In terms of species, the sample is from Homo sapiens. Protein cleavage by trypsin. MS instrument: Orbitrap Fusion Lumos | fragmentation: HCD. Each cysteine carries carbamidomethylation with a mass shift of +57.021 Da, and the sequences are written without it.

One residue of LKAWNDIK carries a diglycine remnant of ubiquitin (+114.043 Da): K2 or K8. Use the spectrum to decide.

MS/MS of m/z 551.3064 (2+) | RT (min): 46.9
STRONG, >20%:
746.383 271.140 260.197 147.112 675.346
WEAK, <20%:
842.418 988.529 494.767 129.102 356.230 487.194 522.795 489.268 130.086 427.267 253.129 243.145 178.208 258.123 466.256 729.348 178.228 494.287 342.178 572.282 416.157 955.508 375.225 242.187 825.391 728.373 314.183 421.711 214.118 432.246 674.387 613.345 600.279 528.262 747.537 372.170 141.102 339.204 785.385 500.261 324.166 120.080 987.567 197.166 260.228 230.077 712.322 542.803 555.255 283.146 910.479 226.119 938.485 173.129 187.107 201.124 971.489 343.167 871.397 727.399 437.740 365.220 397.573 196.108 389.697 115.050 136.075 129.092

The site is K2, and the peptide is written LK(gg)AWNDIK. The ion evidence from y1+ at 147.112, y2+ at 260.197 and y6+ at 746.383 matches a modified K2 and not a modification on K8.

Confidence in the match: very high
Marked peaks:
  129.102 y1-H2O+
  130.086 y1-NH3+
  147.112 y1+
  230.077 int. ND
  242.187 y2-H2O+
  258.123 int. AW
  260.197 y2+
  314.183 int. K(gg)A
  339.204 b2-NH3+
  356.230 b2+
  372.170 int. AWN
  375.225 y3+
  416.157 int. WND
  421.711 b6++
  427.267 b3+
  487.194 int. AWND
  489.268 y4+
  494.767 y7++
  500.261 int. K(gg)AW
  613.345 b4+
  675.346 y5+
  728.373 y6-H2O+
  746.383 y6+
  825.391 b6-NH3+
  842.418 b6+
  955.508 b7+
  971.489 y7-NH3+
  988.529 y7+